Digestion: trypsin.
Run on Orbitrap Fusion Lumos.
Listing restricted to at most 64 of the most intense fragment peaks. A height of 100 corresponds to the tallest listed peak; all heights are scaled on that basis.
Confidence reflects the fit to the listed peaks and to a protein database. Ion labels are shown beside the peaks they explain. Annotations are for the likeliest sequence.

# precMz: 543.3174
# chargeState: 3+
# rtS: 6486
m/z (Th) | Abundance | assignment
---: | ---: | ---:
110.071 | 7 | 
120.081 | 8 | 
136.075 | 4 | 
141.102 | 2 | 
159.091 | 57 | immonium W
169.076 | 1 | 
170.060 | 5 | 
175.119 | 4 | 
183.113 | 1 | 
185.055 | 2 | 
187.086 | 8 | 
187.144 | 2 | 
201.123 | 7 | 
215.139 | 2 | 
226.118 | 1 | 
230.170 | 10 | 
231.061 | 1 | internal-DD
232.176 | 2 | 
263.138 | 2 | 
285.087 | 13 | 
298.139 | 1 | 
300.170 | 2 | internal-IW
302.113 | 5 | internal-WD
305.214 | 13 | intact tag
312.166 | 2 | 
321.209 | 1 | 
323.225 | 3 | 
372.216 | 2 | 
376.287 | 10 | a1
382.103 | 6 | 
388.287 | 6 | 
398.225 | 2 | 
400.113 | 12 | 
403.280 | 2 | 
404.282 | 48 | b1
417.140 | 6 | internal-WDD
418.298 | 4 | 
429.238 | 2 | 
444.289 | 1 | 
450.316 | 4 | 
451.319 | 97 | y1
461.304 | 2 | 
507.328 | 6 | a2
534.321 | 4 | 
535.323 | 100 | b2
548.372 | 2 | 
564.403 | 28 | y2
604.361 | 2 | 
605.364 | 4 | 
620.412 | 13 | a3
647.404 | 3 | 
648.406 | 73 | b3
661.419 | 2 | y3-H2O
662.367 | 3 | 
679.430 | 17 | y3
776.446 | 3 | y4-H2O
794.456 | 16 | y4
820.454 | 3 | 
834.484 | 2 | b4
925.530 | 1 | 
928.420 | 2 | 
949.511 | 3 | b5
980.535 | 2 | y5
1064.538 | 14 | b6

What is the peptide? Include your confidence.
{"[+304.2071]-VMIWDDLK[+304.2071]": 0.99}

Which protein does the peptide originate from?
WD repeat domain phosphoinositide-interacting protein 3 (Wdr45b, Q9CR39), residues 82 to 89.

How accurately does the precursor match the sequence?
The theoretical m/z is 543.3173, which gives an error of +0.2 ppm.

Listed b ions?
b1, b2, b3, b4, b5 and b6.